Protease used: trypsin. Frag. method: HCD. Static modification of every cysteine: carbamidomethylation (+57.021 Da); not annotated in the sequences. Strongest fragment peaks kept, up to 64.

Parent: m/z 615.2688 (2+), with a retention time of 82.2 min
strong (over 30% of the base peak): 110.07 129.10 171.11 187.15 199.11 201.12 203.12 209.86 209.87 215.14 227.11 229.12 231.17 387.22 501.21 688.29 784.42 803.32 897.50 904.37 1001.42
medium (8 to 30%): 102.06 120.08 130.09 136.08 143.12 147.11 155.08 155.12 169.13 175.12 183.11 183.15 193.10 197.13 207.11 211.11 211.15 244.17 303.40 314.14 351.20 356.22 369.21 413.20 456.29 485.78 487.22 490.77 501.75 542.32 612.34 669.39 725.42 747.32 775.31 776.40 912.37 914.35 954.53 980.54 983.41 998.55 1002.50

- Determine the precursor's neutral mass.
  Applying (m/z − 1.00728) × 2 yields 1228.523 Da.

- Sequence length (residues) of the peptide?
  11 residues.

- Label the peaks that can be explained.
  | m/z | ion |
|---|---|
| 227.11 | y2 +HA |
| 413.20 | y3 +W |
| 688.29 | y6 +GSM |
| 803.32 | y7 +D |
| 904.37 | y8 +T |
| 1001.42 | y9 +P |
| 501.21 | y9++ |
| 229.12 | b2 +VE |
| 983.41 | y9-H2O |
| 211.11 | b2-H2O |
| 201.12 | a2 |
| 314.14 | internal-PTD |
| 102.06 | imm. E |
| 110.07 | imm. H |

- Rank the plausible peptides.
  VEPTDGSMWHA
Confidence: 0.99

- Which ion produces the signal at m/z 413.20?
  Assignment for m/z 413.20: y3, i.e. the last 3 residues (WHA), charge 1+.

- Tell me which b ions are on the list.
  b2.